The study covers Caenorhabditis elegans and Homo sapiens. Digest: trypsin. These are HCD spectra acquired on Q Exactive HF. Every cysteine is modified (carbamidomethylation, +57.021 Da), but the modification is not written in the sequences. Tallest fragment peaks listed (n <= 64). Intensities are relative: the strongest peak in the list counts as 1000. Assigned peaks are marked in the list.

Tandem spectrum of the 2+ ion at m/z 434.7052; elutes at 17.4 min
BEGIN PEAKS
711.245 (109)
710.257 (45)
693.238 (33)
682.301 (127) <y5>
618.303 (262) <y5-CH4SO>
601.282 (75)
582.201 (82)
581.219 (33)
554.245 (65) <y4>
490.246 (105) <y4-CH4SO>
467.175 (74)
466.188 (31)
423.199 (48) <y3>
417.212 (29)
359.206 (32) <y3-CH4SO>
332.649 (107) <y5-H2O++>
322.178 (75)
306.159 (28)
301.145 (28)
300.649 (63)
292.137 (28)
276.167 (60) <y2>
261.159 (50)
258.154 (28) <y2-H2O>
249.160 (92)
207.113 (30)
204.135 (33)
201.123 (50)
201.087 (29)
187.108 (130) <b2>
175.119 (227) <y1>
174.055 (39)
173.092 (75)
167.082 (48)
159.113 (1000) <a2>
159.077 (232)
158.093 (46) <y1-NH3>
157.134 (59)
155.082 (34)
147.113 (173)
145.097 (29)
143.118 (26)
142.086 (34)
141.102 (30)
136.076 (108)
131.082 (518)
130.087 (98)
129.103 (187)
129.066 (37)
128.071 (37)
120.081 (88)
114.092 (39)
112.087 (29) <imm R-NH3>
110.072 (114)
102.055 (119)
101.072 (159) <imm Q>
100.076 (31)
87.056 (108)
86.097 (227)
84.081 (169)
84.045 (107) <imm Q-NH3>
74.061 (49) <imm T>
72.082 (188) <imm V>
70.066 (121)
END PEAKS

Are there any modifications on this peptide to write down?
Yes; oxidation on M5.

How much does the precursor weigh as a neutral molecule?
867.396 Da, the result of (m/z minus 1.00728) times 2.

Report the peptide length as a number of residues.
Peptide length = 7 residues.

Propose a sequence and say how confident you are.
SVQMM(+15.99)TR [0.85] / SVQM(+15.99)MTR [0.10]

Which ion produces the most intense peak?
The peak at m/z 159.113 is a2: the first 2 residues (SV), charge 1+, minus CO.